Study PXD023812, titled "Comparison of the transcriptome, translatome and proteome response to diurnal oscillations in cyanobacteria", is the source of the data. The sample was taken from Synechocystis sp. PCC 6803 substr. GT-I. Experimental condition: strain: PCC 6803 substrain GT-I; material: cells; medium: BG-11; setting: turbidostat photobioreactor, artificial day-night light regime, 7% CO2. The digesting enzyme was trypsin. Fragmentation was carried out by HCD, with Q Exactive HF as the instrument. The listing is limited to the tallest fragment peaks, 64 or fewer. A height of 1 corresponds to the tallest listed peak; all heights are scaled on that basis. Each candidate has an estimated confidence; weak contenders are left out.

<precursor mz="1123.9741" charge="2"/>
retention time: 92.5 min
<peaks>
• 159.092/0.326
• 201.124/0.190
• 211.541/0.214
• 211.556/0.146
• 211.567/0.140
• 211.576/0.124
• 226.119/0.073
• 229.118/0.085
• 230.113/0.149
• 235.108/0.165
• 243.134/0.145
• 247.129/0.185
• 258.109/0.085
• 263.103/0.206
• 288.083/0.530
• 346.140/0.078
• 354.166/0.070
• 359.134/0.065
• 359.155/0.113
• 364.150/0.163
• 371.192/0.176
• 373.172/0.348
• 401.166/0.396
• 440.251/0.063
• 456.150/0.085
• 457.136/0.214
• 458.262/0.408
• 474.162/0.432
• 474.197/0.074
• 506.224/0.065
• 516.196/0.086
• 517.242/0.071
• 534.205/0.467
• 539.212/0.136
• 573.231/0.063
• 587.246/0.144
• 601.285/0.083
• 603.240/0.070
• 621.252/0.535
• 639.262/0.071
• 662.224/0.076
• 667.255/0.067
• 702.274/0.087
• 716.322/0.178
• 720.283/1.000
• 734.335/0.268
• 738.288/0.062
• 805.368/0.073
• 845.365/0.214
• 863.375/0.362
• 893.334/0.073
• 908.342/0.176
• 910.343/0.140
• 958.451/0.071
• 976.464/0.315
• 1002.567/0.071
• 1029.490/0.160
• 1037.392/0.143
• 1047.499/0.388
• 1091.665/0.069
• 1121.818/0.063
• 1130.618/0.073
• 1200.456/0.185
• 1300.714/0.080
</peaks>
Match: DFTQELELAYEGMWN[+0.9840]GDLD
Conf.: 0.99
PTMs: deamidation on N15 | Molecular formula: C99H139N21O37S | Precursor mass error: -1.1 ppm | Explained intensity: 70% | Backbone bonds with an ion: 12 of 18 | Species: Synechocystis sp. | Observed mass: 2245.934 Da | Order not fixed by the main ion series: D1-F2, Q4-E5, G12-M13, N15-D17, L18-D19
Peak assignments:
y6 720.283
b5 621.252
internal N[+0.9840]GD 288.083
y5 534.205
internal WN[+0.9840]GD 474.162
y4-H2O 401.166
b9 1047.499
b7 863.375
immonium W 159.092
b8 976.464
b6 734.335
b7-H2O 845.365
b2 263.103
y2 247.129
y10 1200.456
b6-H2O 716.322
y8 908.342
internal QEL 371.192
a2 235.108
b3 364.150
b9-H2O 1029.490
internal TQ 230.113
internal EL 243.134
y9 1037.392
internal TQE 359.155
y6-H2O 702.274
y5-H2O 516.196
y2-H2O 229.118
internal QE 258.109
b3-H2O 346.140
b4-H2O 474.197
b8-H2O 958.451
b5-H2O 603.240
internal WN[+0.9840]G 359.134
internal FTQE 506.224